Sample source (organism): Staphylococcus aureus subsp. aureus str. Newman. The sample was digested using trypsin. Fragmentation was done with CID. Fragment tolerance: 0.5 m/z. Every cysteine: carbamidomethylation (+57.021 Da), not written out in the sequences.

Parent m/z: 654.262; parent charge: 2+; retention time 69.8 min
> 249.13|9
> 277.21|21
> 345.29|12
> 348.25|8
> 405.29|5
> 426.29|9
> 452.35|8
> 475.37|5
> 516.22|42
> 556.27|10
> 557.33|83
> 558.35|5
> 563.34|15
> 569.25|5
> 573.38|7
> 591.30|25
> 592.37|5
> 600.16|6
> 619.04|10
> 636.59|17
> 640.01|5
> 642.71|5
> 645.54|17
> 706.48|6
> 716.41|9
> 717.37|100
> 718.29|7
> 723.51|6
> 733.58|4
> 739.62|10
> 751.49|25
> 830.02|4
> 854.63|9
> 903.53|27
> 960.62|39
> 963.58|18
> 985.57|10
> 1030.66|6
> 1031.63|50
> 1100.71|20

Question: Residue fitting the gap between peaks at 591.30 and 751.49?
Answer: The step is 160.19; cysteine (C) with carbamidomethylation has residue mass 160.03 and matches it.

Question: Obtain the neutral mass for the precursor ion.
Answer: 1306.509 Da; that is (m/z − 1.00728) times 2.

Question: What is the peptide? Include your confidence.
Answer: FEAGWCPDCR(+10) [almost certain, 99%]

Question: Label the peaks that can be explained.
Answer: 249.13 is a2, 277.21 is b2, 345.29 is y2, 348.25 is b3, 405.29 is b4, 452.35 is y6 2+, 516.22 is y8 2+, 557.33 is y4, 558.35 is y4 iso1, 563.34 is a5, 573.38 is b5-H2O, 591.30 is b5, 592.37 is b5 iso1, 645.54 is precursor-H2O 2+, 717.37 is y5, 718.29 is y5 iso1, 723.51 is a6, 733.58 is b6-H2O, 751.49 is b6, 903.53 is y6, 960.62 is y7, 963.58 is b8, 1031.63 is y8

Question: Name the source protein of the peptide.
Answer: Uncharacterized protein (NWMN_0774, A0A0H3K7P7), residues 24 to 33.

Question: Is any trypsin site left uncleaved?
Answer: Count: 0.

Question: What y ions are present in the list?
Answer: y2, y4, y5, y6, y7 and y8.